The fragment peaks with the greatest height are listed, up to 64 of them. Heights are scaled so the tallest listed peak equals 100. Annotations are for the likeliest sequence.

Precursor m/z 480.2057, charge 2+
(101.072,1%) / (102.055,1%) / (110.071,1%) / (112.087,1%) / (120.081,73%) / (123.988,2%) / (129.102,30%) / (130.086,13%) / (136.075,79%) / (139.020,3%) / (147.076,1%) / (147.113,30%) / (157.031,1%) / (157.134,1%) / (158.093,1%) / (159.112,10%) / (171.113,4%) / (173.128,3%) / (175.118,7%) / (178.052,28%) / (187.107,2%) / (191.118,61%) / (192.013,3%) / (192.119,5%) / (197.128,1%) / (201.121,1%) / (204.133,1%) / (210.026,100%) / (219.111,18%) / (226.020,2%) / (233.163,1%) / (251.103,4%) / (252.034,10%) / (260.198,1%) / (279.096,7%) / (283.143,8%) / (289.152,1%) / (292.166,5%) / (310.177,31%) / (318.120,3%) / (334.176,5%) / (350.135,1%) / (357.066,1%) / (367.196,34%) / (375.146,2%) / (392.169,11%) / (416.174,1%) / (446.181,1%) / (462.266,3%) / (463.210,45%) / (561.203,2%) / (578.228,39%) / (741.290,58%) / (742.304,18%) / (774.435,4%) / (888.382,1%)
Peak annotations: 175.118 -> y1 +R, 392.169 -> y3 +GC(cam), 463.210 -> y4 +A, 578.228 -> y5 +D, 741.290 -> y6 +Y, 888.382 -> y7 +F, 219.111 -> b2 +AF, 158.093 -> y1-NH3, 318.120 -> y2-NH3, 375.146 -> y3-NH3, 446.181 -> y4-NH3, 561.203 -> y5-NH3, 191.118 -> a2, 251.103 -> int. YD-CO, 279.096 -> int. YD, 350.135 -> int. YDA, 112.087 -> immonium R-NH3, 120.081 -> immonium F, 136.075 -> immonium Y, 192.119 -> a2 iso1
Putative IDs:
* AFYDAGC(cam)R [0.99]
Modifications: carbamidomethylation on C7 | Chemical formula: C41H58N12O13S | Precursor error: +0.2 ppm | Share of listed intensity explained: 54% | Bonds covered: 6 of 7 | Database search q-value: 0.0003 | Source protein: Uncharacterized protein YxjH (yxjH, P42319) | Residues: 186-193 | Residues the ladder does not order: G6-C7

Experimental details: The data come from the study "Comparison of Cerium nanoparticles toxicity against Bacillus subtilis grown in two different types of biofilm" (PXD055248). The sample under study is from Bacillus subtilis. Sample details: strain: NCIB3610. The protease here was trypsin. MS/MS acquired on Q Exactive.